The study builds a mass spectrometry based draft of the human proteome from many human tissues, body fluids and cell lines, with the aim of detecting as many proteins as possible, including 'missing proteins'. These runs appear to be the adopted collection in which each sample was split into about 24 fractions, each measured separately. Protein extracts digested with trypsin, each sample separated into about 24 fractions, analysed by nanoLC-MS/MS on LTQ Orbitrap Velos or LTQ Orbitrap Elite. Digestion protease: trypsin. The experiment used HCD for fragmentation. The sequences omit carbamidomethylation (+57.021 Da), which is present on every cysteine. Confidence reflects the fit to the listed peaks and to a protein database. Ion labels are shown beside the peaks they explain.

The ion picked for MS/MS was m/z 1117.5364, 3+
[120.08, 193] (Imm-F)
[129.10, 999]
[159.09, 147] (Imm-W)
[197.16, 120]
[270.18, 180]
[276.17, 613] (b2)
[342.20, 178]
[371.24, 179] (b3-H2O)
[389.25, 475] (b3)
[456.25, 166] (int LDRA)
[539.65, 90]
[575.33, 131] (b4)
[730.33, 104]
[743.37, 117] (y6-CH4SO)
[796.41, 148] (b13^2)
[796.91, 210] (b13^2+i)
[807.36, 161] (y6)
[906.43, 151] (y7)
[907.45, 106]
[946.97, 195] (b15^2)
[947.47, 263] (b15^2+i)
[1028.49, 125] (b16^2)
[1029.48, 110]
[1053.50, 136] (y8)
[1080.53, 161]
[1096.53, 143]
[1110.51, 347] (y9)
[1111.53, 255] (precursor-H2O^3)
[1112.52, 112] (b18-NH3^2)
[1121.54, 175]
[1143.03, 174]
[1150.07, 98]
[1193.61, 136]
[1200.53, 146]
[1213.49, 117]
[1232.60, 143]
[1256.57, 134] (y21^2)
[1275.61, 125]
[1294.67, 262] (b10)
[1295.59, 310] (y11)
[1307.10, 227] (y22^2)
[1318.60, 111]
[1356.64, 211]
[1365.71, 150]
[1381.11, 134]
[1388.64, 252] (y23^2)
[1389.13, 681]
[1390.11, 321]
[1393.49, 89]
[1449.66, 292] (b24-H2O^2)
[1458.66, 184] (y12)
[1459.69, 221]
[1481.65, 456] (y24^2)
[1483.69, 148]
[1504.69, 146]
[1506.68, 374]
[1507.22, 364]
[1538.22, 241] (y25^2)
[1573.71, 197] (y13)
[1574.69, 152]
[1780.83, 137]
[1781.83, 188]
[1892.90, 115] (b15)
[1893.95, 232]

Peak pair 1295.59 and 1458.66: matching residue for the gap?
Difference 163.07, in line with tyrosine (Y) (residue mass 163.06).

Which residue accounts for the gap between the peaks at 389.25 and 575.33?
The peaks are 186.08 apart, matching tryptophan (W) with residue mass 186.08.

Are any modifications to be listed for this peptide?
Yes, the following: oxidation on M25.

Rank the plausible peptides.
1. FKLWYTLDRAPEAWDYGQGFVNEEM[+15.9949]IR (near certain, 99%)